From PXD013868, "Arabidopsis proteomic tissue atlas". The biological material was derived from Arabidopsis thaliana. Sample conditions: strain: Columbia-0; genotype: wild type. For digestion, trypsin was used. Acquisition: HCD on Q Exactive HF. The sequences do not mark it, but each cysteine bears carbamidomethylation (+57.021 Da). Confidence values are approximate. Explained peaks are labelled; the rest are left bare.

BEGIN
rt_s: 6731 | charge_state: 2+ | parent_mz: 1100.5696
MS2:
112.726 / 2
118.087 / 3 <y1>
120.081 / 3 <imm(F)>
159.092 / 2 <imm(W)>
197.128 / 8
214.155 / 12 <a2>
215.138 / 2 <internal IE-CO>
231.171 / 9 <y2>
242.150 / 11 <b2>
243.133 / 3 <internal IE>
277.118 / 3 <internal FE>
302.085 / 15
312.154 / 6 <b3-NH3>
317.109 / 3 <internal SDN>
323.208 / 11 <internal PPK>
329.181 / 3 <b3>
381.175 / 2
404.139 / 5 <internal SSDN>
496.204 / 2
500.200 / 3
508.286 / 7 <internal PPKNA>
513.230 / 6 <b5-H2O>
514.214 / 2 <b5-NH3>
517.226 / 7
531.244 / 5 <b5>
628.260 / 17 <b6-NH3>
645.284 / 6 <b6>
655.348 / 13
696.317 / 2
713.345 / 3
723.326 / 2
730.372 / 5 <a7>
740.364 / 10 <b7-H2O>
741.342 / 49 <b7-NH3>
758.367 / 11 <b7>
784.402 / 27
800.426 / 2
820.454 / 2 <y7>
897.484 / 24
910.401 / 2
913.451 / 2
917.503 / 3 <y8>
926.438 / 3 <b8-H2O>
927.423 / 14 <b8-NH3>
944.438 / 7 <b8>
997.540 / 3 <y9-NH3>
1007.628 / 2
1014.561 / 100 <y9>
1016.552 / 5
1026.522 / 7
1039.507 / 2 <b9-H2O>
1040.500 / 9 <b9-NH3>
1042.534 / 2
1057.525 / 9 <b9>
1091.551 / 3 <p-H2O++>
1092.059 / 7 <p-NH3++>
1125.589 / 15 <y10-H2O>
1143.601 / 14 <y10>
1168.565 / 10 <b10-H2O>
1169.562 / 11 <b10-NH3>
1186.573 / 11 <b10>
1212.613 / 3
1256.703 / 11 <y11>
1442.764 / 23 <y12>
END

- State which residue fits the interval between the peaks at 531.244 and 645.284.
  Gap: 114.040 | Match: asparagine (N) | Residue mass: 114.043

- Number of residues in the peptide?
  It has 19 residues.

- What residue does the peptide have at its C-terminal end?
  Valine (V).

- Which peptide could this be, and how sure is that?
  1. QLSSDNIWIEPPKNAFELV: confident

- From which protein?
  F-box/kelch-repeat protein At1g57790 (At1g57790, Q9FVS1), residues 334 to 352.